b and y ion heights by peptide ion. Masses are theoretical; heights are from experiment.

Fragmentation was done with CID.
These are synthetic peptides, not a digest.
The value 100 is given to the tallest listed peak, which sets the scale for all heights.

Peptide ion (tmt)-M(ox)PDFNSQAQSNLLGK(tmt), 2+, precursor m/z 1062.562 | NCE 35
377.206 20.0 [b1], 433.297 60.0 [y2], 546.381 20.0 [y3], 589.285 20.0 [b3], 860.540 40.0 [y6], 874.462 60.0 [y14²⁺], 988.599 40.0 [y7], 1274.727 20.0 [y10],
1535.838 100.0 [y12], 1747.918 80.0 [y14], 1748.848 60.0 [b14]

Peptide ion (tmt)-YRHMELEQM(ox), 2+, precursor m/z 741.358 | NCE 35
473.742 21.4 [b5²⁺], 530.284 7.1 [b6²⁺], 549.335 7.1 [b2], 594.805 57.1 [b7²⁺], 658.835 100.0 [b8²⁺], 665.281 7.1 [y5], 686.394 7.1 [b3], 817.434 7.1 [b4],
946.477 14.3 [b5], 1059.561 14.3 [b6], 1188.603 21.4 [b7]

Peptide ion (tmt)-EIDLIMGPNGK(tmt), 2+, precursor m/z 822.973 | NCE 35
359.213 18.0 [b1], 376.276 40.0 [y1], 416.731 1.0 [y6²⁺], 433.297 98.0 [y2], 472.297 18.0 [b2], 473.273 24.0 [y7²⁺], 547.340 6.0 [y3], 587.324 100.0 [b3],
643.871 5.0 [y10²⁺], 644.393 34.0 [y4], 700.408 63.0 [b4], 701.414 88.0 [y5], 813.492 63.0 [b5], 832.455 51.0 [y6], 944.532 40.0 [b6], 945.539 39.0 [y7],
1001.554 22.0 [b7], 1058.623 59.0 [y8], 1098.607 9.0 [b8], 1173.650 19.0 [y9], 1212.650 63.0 [b9], 1269.671 12.0 [b10], 1286.734 15.0 [y10]

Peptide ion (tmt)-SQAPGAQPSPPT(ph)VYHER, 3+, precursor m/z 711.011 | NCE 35
302.646 1.0 [y4²⁺], 304.162 2.0 [y2], 441.220 7.0 [y3], 442.687 2.0 [y6²⁺], 445.261 4.0 [b2], 491.213 20.0 [y7²⁺], 516.298 48.0 [b3], 539.740 98.0 [y8²⁺],
583.255 42.0 [y9²⁺], 604.284 12.0 [y4], 613.351 3.0 [b4], 631.782 91.0 [y10²⁺], 670.372 17.0 [b5], 695.811 8.0 [y11²⁺], 703.352 12.0 [y5], 741.409 22.0 [b6],
759.840 3.0 [y13²⁺], 808.367 4.0 [y14²⁺], 843.885 2.0 [y15²⁺], 869.468 100.0 [b7], 884.366 4.0 [y6], 907.915 2.0 [y16²⁺], 914.435 2.0 [b15²⁺], 966.521 2.0 [b8],
978.956 5.0 [b16²⁺], 981.419 10.0 [y7], 1053.553 35.0 [b9], 1078.472 25.0 [y8], 1165.504 8.0 [y9], 1247.658 2.0 [b11], 1262.557 24.0 [y10]

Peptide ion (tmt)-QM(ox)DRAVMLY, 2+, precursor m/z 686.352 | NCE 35
505.264 20.0 [b2], 507.741 10.0 [y8²⁺], 539.273 30.0 [b7²⁺], 595.815 100.0 [b8²⁺], 596.311 30.0 [y5], 620.291 20.0 [b3], 752.412 40.0 [y6]

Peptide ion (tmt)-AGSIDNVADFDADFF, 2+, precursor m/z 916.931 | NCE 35
301.207 3.2 [b1], 313.155 4.8 [y2], 358.229 3.2 [b2], 428.182 4.8 [y3], 445.261 1.6 [b3], 499.219 4.8 [y4], 558.345 8.1 [b4], 614.246 11.3 [y5],
673.372 8.1 [b5], 761.314 100.0 [y6], 787.415 12.9 [b6], 876.341 30.6 [y7], 886.483 95.1 [b7], 947.378 19.3 [y8], 957.520 43.5 [b8], 1046.447 4.8 [y9],
1072.547 38.7 [b9], 1160.490 3.2 [y10], 1219.616 40.3 [b10], 1275.516 3.2 [y11], 1334.643 11.3 [b11], 1405.680 11.3 [b12], 1475.633 1.6 [y13], 1520.707 22.6 [b13]

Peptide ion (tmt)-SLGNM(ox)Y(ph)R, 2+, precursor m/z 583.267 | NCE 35
175.119 30.0 [y1], 317.202 72.0 [b1], 340.117 3.0 [y4²⁺], 418.149 27.0 [y2], 425.170 3.0 [y6²⁺], 430.286 100.0 [b2], 487.308 58.0 [b3], 565.184 63.0 [y3],
601.351 48.0 [b4], 679.227 17.0 [y4], 736.248 87.0 [y5], 748.386 46.0 [b5], 849.332 43.0 [y6], 991.416 46.0 [b6]

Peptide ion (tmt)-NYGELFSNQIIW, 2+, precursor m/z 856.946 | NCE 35
318.181 35.7 [y2], 344.213 7.1 [b1], 507.276 7.1 [b2], 564.298 7.1 [b3], 673.367 14.3 [y5], 693.341 35.7 [b4], 760.399 64.3 [y6], 806.425 57.1 [b5],
907.467 21.4 [y7], 953.493 92.9 [b6], 1020.551 7.1 [y8], 1040.525 14.3 [b7], 1154.568 14.3 [b8], 1282.627 28.6 [b9], 1395.711 100.0 [b10], 1508.795 14.3 [b11]

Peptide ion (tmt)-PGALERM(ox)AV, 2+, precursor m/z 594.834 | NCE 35
189.123 2.0 [y2], 336.159 5.0 [y3], 384.244 6.0 [b2], 427.258 44.0 [b6²⁺], 455.282 20.0 [b3], 492.260 47.0 [y4], 500.776 20.0 [b7²⁺], 536.295 100.0 [b8²⁺],
568.366 15.0 [b4], 621.302 4.0 [y5], 697.408 50.0 [b5], 734.387 7.0 [y6], 805.424 4.0 [y7], 853.509 9.0 [b6], 862.445 4.0 [y8], 1071.582 3.0 [b8]

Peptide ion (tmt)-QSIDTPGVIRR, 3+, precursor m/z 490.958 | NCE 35
175.119 3.0 [y1], 300.701 1.0 [y5²⁺], 349.227 9.0 [y6²⁺], 399.751 100.0 [y7²⁺], 444.304 3.0 [y3], 445.261 2.0 [b2], 457.264 1.0 [y8²⁺], 557.322 2.0 [y10²⁺],
558.345 2.0 [b3], 600.394 2.0 [y5], 648.877 5.0 [b10²⁺], 673.372 49.0 [b4], 697.447 2.0 [y6], 774.419 4.0 [b5]

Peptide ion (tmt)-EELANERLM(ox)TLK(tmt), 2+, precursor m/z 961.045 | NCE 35
359.213 31.0 [b1], 376.276 75.9 [y1], 488.255 51.7 [b2], 489.360 41.4 [y2], 503.818 6.9 [y6²⁺], 536.285 10.3 [b7²⁺], 590.407 31.0 [y3], 592.827 3.4 [b8²⁺],
601.339 34.5 [b3], 625.360 3.4 [y8²⁺], 660.879 3.4 [y9²⁺], 672.377 41.4 [b4], 716.869 10.3 [b10²⁺], 717.421 68.9 [y10²⁺], 737.443 10.3 [y4], 773.411 51.7 [b11²⁺],
781.942 100.0 [y11²⁺], 786.419 55.2 [b5], 850.527 75.9 [y5], 915.462 89.6 [b6], 1006.628 37.9 [y6], 1071.563 34.5 [b7], 1135.671 6.9 [y7], 1184.647 13.8 [b8],
1249.714 6.9 [y8], 1320.751 17.2 [y9], 1331.683 10.3 [b9], 1432.730 10.3 [b10], 1433.835 17.2 [y10], 1545.814 37.9 [b11], 1562.877 6.9 [y11]

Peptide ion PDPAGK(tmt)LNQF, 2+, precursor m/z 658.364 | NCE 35
213.087 2.0 [b2], 294.145 2.0 [y2], 310.140 1.0 [b3], 381.177 2.0 [b4], 398.232 2.0 [b6²⁺], 408.188 3.0 [y3], 438.198 1.0 [b5], 454.774 3.0 [b7²⁺],
468.279 4.0 [y6²⁺], 503.798 5.0 [y7²⁺], 511.795 5.0 [b8²⁺], 521.272 2.0 [y4], 552.324 100.0 [y8²⁺], 575.825 48.0 [b9²⁺], 609.838 9.0 [y9²⁺], 795.456 4.0 [b6],
878.530 3.0 [y5], 908.540 12.0 [b7], 935.551 6.0 [y6], 1006.588 2.0 [y7], 1022.583 3.0 [b8], 1103.641 4.0 [y8]

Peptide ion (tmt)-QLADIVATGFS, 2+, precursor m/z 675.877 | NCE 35
253.118 6.7 [y2], 310.140 6.7 [y3], 411.187 26.7 [y4], 471.313 26.7 [b2], 482.225 46.7 [y5], 542.350 13.3 [b3], 581.293 26.7 [y6], 657.377 100.0 [b4],
770.461 26.7 [b5], 869.529 80.0 [b6], 940.567 60.0 [b7], 1041.614 40.0 [b8], 1098.636 33.3 [b9]

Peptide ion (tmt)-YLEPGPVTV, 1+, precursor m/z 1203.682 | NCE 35
393.234 10.0 [b1], 415.255 1.0 [y4], 506.318 17.0 [b2], 569.329 32.0 [y6], 635.360 100.0 [b3], 698.372 2.0 [y7], 732.413 5.0 [b4], 789.434 14.0 [b5],
886.487 2.0 [b6], 985.556 25.0 [b7], 1086.603 20.0 [b8]